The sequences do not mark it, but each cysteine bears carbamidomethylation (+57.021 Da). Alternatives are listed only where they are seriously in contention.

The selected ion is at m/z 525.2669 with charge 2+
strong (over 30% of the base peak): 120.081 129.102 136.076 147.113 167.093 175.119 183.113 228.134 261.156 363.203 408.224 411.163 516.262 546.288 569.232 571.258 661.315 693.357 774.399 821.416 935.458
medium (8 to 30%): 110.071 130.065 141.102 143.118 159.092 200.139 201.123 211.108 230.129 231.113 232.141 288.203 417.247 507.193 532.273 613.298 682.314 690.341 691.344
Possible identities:
#1 LNQ(deam)FEEIR (0.40)
#2 LN(deam)QFEEIR (0.35)
#3 LNQFEEIR at M+1 (0.20)
Fragment ions under the best match: 516.262: precursor-H2O++ | 693.357: y5 | 120.081: Imm-F | 546.288: y4 | 228.134: b2 | 175.119: y1 | 288.203: y2 | 417.247: y3 | 200.139: a2 | 211.108: b2-NH3

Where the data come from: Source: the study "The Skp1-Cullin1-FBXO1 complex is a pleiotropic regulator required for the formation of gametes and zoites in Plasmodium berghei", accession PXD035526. The specimen is from Plasmodium berghei anka. The study examines the role of the SKP1/Cullin1/FBXO1 E3 ubiquitin ligase complex across Plasmodium berghei development. These runs are anti-HA co-immunoprecipitations of HA-tagged complex components (for example RBX1, SKP1, FBXO1, FBXL2, CDPK1) from purified gametocytes or ookinetes, compared with untagged wild-type controls, to identify interacting proteins. Experimental condition: strain: ANKA; extract: anti-HA co-immunoprecipitation.